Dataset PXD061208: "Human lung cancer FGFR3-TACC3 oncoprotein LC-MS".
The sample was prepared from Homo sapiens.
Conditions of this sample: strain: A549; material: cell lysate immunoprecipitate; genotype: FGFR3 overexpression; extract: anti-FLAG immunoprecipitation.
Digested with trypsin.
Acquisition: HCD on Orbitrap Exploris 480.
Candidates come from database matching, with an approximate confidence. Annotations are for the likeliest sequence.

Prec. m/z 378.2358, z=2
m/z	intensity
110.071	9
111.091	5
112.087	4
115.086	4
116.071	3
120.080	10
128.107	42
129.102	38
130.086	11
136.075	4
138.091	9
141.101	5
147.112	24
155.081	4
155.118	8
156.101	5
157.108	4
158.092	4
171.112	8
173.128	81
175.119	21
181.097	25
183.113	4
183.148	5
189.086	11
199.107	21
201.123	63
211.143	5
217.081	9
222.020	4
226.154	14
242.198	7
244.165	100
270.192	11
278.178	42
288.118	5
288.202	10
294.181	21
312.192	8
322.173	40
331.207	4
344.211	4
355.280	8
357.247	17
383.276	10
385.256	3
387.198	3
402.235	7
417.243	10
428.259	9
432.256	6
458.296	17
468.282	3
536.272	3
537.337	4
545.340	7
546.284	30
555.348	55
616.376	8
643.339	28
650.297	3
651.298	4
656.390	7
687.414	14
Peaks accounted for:
129.102 y1-18
130.086 y1-17
147.112 y1
171.112 int(TP-28)
173.128 a2
181.097 int(TP-18)
183.113 b2-18
183.148 int(LP-28)
199.107 int(TP)
201.123 b2
211.143 int(LP)
226.154 y2-18
244.165 y2
278.178 y5^2+
294.181 int(PTL-18)
312.192 int(PTL)
357.247 y3
458.296 y4
537.337 y5-18
555.348 y5
656.390 y6
Call: VTPTLPK
Reliability: 0.99
Modifications: none | Molecular formula: C35H62N8O10 | Calculated monoisotopic mass: 754.4589 Da | Intensity explained: 59% | Bond coverage: 6 of 6 | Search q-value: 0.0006 | Protein: Histone lysine demethylase PHF8 (PHF8, Q9UPP1) | Observed mass: 754.457 Da | Residues whose order the peaks leave open: none